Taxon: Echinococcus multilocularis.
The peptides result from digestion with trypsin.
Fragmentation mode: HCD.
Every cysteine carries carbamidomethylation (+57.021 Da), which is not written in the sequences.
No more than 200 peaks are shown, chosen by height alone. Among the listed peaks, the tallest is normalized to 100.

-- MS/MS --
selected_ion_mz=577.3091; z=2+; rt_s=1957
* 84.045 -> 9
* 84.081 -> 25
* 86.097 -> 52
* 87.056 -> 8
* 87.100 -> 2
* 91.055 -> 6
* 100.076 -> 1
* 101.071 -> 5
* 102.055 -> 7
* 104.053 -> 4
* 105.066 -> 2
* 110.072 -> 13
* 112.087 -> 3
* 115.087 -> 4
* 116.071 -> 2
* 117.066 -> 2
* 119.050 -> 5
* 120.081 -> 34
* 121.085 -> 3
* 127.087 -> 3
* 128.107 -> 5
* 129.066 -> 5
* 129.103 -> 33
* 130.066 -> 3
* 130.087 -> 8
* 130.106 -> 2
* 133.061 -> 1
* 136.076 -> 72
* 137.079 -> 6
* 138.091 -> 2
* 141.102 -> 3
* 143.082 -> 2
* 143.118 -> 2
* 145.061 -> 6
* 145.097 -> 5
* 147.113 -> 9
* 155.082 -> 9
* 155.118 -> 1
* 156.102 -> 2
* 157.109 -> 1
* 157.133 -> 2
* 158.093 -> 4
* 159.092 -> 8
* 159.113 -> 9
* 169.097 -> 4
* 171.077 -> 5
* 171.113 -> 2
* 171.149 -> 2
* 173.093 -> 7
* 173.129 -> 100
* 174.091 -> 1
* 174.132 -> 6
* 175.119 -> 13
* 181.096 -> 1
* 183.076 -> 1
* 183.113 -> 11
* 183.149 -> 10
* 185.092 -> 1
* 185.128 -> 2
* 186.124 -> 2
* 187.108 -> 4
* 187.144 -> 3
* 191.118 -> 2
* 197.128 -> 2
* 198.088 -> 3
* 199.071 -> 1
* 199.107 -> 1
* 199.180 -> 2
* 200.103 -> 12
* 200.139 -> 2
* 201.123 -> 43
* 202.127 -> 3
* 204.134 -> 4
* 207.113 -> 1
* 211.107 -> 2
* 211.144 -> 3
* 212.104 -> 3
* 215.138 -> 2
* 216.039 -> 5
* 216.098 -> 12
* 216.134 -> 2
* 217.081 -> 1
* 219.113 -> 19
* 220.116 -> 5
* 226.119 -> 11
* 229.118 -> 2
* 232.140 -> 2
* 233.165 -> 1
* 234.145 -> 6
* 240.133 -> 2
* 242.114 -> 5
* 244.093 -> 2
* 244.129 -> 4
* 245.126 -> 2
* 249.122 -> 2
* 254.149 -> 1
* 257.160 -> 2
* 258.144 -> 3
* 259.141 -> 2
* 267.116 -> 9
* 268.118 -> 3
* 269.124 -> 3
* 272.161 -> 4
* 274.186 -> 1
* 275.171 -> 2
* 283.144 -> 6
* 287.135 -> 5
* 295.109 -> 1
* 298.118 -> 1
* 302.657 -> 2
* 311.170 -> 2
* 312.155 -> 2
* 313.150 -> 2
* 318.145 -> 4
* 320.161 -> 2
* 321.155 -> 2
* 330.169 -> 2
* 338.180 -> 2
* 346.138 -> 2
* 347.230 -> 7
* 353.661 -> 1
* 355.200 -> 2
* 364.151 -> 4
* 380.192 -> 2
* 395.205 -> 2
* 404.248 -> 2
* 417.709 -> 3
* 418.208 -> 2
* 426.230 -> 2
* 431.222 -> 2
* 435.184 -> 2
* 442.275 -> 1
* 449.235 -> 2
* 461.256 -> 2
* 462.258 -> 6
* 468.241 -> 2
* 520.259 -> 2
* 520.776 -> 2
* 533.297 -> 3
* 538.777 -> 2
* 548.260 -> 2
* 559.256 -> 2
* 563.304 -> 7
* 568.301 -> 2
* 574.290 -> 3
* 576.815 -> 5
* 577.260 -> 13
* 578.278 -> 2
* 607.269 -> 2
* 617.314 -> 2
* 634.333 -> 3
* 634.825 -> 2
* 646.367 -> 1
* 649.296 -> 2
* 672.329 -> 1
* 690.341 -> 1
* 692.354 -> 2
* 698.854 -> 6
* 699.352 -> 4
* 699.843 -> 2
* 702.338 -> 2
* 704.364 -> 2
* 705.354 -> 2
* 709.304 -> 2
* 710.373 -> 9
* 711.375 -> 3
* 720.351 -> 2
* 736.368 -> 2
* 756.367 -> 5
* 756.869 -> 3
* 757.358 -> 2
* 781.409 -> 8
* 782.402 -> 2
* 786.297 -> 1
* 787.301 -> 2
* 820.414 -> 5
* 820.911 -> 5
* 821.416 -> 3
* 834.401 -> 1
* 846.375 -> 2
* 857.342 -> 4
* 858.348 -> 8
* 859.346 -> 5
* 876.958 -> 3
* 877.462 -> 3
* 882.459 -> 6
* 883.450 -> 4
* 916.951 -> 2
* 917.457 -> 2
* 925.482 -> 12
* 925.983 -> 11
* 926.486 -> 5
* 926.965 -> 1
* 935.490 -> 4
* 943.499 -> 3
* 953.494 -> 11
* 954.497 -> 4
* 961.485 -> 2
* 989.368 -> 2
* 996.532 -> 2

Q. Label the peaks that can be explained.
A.
mz,ion
147.113,y1
234.145,y2
347.230,y3
462.258,y4
563.304,y5
710.373,y6
781.409,y7
882.459,y8
953.494,y9
201.123,b2
272.161,b3
129.103,y1-H2O
130.087,y1-NH3
216.134,y2-H2O
935.490,y9-H2O
468.241,y9-H2O 2+
183.113,b2-H2O
254.149,b3-H2O
355.200,b4-H2O
173.129,a2
568.301,precursor-H2O 2+
226.119,internal ATA-H2O
244.129,internal ATA
312.155,internal TDL-H2O
320.161,internal TAF
330.169,internal TDL
346.138,internal FTD-H2O
364.151,internal FTD
84.081,imm. K-NH3
86.097,imm. L/I
120.081,imm. F
87.100,imm. L/I M+1
121.085,imm. F M+1
130.106,y1-H2O M+1
174.132,a2 M+1
202.127,b2 M+1
711.375,y6 M+1
954.497,y9 M+1

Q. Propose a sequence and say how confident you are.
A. SIATAFTDLSK
Confidence: 99%